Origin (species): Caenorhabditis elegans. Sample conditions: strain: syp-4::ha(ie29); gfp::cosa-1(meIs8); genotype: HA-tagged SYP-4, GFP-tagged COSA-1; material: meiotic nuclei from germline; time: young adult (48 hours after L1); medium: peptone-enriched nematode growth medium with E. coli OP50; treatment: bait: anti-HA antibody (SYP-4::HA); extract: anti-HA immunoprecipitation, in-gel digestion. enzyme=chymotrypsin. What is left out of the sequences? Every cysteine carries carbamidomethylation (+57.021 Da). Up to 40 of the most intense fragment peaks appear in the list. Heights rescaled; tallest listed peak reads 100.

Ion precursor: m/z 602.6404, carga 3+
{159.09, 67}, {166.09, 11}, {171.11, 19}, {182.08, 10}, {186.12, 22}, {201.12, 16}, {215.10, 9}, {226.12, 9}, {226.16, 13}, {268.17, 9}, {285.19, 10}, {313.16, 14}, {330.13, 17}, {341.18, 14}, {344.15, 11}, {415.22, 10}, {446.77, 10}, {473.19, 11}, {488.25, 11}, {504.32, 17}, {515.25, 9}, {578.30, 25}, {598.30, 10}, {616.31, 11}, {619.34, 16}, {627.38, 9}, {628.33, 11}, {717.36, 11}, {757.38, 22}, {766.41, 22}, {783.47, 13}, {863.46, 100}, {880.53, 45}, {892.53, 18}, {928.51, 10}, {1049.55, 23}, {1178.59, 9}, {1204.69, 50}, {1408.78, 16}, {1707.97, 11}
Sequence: GKVDDIEWPFDKQTK
Confidence: 99%
Competing matches: none close
Calculated monoisotopic mass: 1804.8996 Da
Error: -0.1 ppm
Share of listed intensity explained: 56%
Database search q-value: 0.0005
Protein's organism: Caenorhabditis elegans
Stretches of unproven order: G1-K2, K12-K15
Fragment ions: 159.09 [imm. W]; 186.12 [b2]; 215.10 [VD internal]; 268.17 [b3-17]; 285.19 [b3]; 330.13 [VDD internal]; 344.15 [DDI internal]; 473.19 [DDIE internal]; 488.25 [PFDK internal]; 504.32 [y4]; 515.25 [b5]; 616.31 [PFDKQ internal]; 619.34 [y5]; 628.33 [b6]; 717.36 [PFDKQT internal]; 757.38 [b7]; 766.41 [y6]; 863.46 [y7]; 1049.55 [y8]; 1178.59 [y9]